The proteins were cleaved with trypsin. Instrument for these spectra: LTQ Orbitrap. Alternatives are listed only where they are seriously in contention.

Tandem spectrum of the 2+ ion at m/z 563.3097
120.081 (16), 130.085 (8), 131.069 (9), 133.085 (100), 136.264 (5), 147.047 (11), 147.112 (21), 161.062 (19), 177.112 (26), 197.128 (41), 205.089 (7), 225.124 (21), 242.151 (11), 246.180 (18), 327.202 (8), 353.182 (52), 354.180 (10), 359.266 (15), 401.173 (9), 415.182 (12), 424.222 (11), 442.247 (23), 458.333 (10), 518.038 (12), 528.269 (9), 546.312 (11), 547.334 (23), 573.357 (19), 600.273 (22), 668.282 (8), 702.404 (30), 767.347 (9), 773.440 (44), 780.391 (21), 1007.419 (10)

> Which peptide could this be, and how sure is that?
1. (pyro)-QLQAEDVIVK: 99%

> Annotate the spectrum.
| m/z | ion |
|---|---|
| 147.112 | y1+ |
| 246.180 | y2+ |
| 359.266 | y3+ |
| 458.333 | y4+ |
| 573.357 | y5+ |
| 702.404 | y6+ |
| 773.440 | y7+ |
| 225.124 | b2+ |
| 353.182 | b3+ |
| 424.222 | b4+ |
| 668.282 | b6+ |
| 767.347 | b7+ |
| 130.085 | y1-NH3+ |
| 442.247 | y8-H2O++ |
| 197.128 | a2+ |
| 242.151 | internal-LQ |
| 415.182 | internal-AEDV |

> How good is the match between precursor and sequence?
Theory gives m/z 563.3111; the error is then -2.6 ppm.

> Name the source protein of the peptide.
Small ribosomal subunit protein bS1c (RPS1, Q93VC7), residues 182 to 191 (shared; other genes: 2).